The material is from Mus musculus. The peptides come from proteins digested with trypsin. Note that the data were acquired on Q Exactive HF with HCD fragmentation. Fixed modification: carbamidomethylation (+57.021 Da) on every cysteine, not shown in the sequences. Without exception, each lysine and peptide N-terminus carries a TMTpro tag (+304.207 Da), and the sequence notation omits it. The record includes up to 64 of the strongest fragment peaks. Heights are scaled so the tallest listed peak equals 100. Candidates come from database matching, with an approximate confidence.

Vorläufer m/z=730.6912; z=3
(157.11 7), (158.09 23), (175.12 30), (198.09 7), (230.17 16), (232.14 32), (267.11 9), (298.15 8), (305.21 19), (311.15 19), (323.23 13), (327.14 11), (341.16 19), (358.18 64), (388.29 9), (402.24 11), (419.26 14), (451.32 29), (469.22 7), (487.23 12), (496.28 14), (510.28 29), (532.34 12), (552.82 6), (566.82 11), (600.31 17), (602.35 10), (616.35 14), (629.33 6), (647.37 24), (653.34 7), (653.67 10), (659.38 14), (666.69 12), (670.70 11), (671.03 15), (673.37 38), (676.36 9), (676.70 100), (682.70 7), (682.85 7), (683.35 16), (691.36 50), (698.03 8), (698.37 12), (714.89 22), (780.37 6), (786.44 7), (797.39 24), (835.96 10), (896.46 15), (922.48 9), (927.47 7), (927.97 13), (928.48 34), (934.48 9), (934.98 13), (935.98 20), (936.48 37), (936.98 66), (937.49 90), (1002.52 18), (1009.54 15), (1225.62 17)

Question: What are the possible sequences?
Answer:
1. NIDRSEIVNM[+15.9949]LEGS[+79.9663]GR [firm, 99%]

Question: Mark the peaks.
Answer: 175.12 (y1) | 232.14 (y2) | 419.26 (b1) | 532.34 (b2) | 647.37 (b3) | 402.24 (b4²⁺) | 510.28 (b6²⁺) | 566.82 (b7²⁺) | 616.35 (b8²⁺) | 673.37 (b9²⁺) | 896.46 (b13²⁺) | 157.11 (y1-H2O) | 158.09 (y1-NH3) | 358.18 (y4-H3PO4) | 487.23 (y5-H3PO4) | 600.31 (y6-H3PO4) | 786.44 (b4-NH3) | 1002.52 (b6-NH3) | 698.03 (prec-H3PO4³⁺) | 305.21 (tag ion) | 698.37 (prec-H3PO4³⁺ iso1)

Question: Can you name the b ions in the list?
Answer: b1, b2, b3, b4, b6, b7, b8, b9 and b13.

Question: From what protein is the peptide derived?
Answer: Ankyrin-1 (Ank1, Q02357), residues 1469 to 1484.

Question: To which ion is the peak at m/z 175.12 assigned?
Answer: m/z 175.12 corresponds to y1, i.e. the last residue (R), charge 1+.